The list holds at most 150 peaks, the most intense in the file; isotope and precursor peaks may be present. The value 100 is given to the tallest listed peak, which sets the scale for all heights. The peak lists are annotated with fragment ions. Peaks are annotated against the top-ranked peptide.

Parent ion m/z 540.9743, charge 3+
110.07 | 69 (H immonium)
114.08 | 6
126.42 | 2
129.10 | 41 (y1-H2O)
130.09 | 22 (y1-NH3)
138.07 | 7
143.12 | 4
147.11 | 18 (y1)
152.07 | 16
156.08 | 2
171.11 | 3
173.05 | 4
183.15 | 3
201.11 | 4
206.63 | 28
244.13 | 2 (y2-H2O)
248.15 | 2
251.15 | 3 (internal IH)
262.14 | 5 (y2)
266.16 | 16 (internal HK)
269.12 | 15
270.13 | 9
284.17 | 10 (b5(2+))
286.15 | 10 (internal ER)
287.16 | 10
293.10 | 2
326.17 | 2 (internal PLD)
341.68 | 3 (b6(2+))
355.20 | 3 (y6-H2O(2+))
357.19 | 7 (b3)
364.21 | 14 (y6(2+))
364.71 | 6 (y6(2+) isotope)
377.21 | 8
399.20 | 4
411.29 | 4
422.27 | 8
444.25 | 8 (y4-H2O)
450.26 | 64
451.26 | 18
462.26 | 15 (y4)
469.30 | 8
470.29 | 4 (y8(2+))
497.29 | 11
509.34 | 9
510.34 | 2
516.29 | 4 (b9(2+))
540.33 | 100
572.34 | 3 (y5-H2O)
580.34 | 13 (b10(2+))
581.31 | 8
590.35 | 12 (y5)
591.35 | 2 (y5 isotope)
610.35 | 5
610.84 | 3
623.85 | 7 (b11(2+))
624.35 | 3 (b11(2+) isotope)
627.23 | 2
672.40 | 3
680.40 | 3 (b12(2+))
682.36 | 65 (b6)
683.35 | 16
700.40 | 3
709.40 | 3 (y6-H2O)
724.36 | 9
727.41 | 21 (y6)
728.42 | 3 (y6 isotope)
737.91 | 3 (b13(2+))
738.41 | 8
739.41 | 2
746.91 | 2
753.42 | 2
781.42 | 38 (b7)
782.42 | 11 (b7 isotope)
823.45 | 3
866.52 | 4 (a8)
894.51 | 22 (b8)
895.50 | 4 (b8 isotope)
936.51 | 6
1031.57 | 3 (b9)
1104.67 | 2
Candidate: AERPLDVIHKSLDK
Estimated probability: 99%
PTMs: none
Formula: C71H121N21O22
Mass error: +1.0 ppm
Intensity explained: 53%
Source protein: Putative snRNP Sm-like protein (PF1542, Q8U0P4)
Residues: 2-15
Neutral mass: 1619.901 Da

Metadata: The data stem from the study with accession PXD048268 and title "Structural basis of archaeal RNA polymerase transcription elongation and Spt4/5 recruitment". The sample comes from Pyrococcus furiosus. Recorded for this sample: strain: HisOnly; material: His-tag affinity eluate from cell lysate; genotype: plasmid expressing 6xHis-tag only; treatment: pulldown bait: His-tag only (control); time: 12 hours growth; medium: half-strength SME with yeast extract, peptone, pyruvate; setting: 95 °C, anaerobic. Enzymatic digestion was performed using trypsin. Instrument used: Q Exactive HF.